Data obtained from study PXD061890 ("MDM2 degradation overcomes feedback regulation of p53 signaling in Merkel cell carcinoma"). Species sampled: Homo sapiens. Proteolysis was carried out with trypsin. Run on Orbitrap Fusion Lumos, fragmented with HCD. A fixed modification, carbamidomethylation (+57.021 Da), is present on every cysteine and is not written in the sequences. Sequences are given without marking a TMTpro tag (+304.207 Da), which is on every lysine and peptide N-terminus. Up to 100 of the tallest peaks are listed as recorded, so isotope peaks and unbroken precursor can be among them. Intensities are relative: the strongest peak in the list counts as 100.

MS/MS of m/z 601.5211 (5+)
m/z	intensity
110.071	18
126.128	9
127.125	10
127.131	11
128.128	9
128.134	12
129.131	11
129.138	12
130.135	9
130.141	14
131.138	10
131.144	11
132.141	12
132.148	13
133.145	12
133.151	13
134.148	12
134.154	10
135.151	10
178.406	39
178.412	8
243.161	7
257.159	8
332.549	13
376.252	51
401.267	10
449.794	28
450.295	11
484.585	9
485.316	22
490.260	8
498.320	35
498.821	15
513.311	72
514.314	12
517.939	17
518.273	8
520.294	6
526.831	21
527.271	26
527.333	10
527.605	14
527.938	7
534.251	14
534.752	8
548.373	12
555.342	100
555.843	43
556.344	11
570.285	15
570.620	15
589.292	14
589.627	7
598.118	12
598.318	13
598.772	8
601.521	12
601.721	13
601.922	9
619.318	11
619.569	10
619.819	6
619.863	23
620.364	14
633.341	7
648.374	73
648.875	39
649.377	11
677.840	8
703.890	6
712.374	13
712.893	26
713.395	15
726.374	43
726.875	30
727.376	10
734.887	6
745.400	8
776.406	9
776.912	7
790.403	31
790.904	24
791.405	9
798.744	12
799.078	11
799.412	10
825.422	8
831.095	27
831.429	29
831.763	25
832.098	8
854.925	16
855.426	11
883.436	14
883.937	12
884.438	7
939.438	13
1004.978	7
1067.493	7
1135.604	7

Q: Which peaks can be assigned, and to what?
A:
| m/z | ion |
|---|---|
| 548.373 | y2 +PK |
| 401.267 | y4++ +PR |
| 449.794 | y5++ +P |
| 498.320 | y6++ +P |
| 332.549 | y6+++ |
| 526.831 | y7++ +G |
| 555.342 | y8++ +G |
| 619.863 | y9++ +E |
| 648.374 | y10++ +G |
| 712.893 | y11++ +E |
| 745.400 | y18+++ |
| 798.744 | y19+++ +C |
| 831.095 | y20+++ +P |
| 376.252 | b1 +A |
| 513.311 | b2 +H |
| 257.159 | b2++ |
| 520.294 | b6++ |
| 633.341 | b8++ +PE |
| 726.374 | b10++ +GE |
| 484.585 | b10+++ |
| 790.403 | b11++ +Q |
| 527.271 | b11+++ |
| 854.925 | b12++ +E |
| 570.285 | b12+++ |
| 883.436 | b13++ +G |
| 589.292 | b13+++ |
| 1004.978 | b16++ +EGG |
| 703.890 | y11-H2O++ |
| 939.438 | b14-NH3++ |
| 485.316 | a2 |
| 598.118 | precursor-NH3^5 |
| 601.521 | precursor^5 |
| 110.071 | imm. H |
| 126.128 | tag reporter |
| 127.125 | tag reporter |
| 127.131 | tag reporter |
| 128.128 | tag reporter |
| 128.134 | tag reporter |
| 129.131 | tag reporter |
| 129.138 | tag reporter |
| 130.135 | tag reporter |
| 130.141 | tag reporter |
| 131.138 | tag reporter |
| 131.144 | tag reporter |
| 132.141 | tag reporter |
| 132.148 | tag reporter |
| 133.145 | tag reporter |
| 133.151 | tag reporter |
| 134.148 | tag reporter |
| 134.154 | tag reporter |
| 135.151 | tag reporter |
| 450.295 | y5++ isotope |
| 498.821 | y6++ isotope |
| 514.314 | b2 isotope |
| 527.333 | y7++ isotope |
| 527.605 | b11+++ isotope |
| 527.938 | b11+++ 2nd isotope |
| 555.843 | y8++ isotope |
| 556.344 | y8++ 2nd isotope |
| 570.620 | b12+++ isotope |
| 589.627 | b13+++ isotope |
| 598.318 | precursor-NH3^5 isotope |
| 601.721 | precursor^5 isotope |
| 601.922 | precursor^5 2nd isotope |
| 620.364 | y9++ isotope |
| 648.875 | y10++ isotope |
| 649.377 | y10++ 2nd isotope |
| 713.395 | y11++ isotope |
| 726.875 | b10++ isotope |
| 727.376 | b10++ 2nd isotope |
| 790.904 | b11++ isotope |
| 791.405 | b11++ 2nd isotope |
| 799.078 | y19+++ isotope |
| 799.412 | y19+++ 2nd isotope |
| 831.429 | y20+++ isotope |
| 831.763 | y20+++ 2nd isotope |
| 832.098 | y20+++ 3rd isotope |
| 855.426 | b12++ isotope |
| 883.937 | b13++ isotope |
| 884.438 | b13++ 2nd isotope |

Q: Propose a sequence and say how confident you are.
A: AHPCLRPEGEQEGEGGPPPRPK
Conf.: 0.99
Next best: none

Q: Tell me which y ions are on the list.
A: y2, y4, y5, y6, y7, y8, y9, y10, y11, y18, y19 and y20.

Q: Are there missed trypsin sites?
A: It has none.

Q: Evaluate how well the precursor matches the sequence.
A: With a calculated m/z of 601.5201, the error comes to +1.6 ppm.